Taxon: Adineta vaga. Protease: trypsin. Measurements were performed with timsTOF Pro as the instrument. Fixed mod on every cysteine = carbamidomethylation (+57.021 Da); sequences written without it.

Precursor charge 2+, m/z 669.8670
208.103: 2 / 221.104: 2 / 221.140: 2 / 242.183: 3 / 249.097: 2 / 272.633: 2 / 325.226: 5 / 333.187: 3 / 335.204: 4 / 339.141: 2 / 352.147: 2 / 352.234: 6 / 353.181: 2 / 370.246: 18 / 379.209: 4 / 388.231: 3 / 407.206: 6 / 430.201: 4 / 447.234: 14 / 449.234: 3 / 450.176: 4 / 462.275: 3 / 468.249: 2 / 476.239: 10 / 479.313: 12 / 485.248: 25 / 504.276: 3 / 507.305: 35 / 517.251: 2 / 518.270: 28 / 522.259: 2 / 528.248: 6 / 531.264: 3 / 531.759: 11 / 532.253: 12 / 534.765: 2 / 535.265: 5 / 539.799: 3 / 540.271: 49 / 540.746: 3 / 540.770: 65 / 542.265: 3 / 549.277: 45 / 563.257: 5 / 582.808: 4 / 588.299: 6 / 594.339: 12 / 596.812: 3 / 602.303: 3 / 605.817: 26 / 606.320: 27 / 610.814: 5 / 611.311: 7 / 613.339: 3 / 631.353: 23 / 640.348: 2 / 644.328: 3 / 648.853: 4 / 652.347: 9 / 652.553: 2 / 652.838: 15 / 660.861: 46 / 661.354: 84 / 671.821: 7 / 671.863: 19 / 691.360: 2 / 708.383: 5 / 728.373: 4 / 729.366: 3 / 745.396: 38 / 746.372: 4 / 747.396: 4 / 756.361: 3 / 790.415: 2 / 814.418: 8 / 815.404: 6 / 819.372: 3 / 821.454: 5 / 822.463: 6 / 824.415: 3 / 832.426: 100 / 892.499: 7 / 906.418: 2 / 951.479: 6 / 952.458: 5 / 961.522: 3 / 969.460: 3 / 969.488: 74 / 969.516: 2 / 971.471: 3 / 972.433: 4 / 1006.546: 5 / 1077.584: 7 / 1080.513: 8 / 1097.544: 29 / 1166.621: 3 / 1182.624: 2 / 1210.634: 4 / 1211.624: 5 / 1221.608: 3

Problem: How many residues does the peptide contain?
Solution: Its length is 12 residues.

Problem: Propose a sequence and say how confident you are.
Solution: KIQHSNLANASR [0.99]

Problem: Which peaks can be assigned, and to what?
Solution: 832.426 y8 | 661.354 parent-NH3^2 | 969.488 y9 | 540.770 y10-NH3^2 | 540.271 y10-H2O^2 | 660.861 parent-H2O^2 | 549.277 y10^2 | 745.396 y7 | 507.305 b4 | 1097.544 y10 | 518.270 y5 | 606.320 y11^2 iso1 | 605.817 y11^2 | 485.248 y9^2 | 631.353 y6 | 370.246 b3 | 447.234 y4 | 479.313 a4 | 594.339 b5 | 476.239 y9-H2O^2 | 1080.513 y10-NH3 | 814.418 y8-H2O | 1077.584 b10 | 892.499 b8 | 352.234 b3-H2O | 815.404 y8-NH3 | 951.479 y9-H2O | 708.383 b6 | 952.458 y9-NH3 | 1006.546 b9 | 821.454 b7 | 728.373 y7-NH3 | 430.201 y4-NH3 | 379.209 internal-IQH | 1210.634 y11 | 582.808 b11^2 | 613.339 y6-H2O | 333.187 y3 | 596.812 y11-H2O^2 | 242.183 b2 | 339.141 internal-HSN | 691.360 b6-NH3

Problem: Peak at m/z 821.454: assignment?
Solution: At m/z 821.454 the ion is b7, which denotes the first 7 residues (KIQHSNL), charge 1+.

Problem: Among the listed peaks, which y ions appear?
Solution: y3, y4, y5, y6, y7, y8, y9, y10 and y11.

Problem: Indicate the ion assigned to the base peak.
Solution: The signal at m/z 832.426 corresponds to y8, namely the last 8 residues (SNLANASR), charge 1+.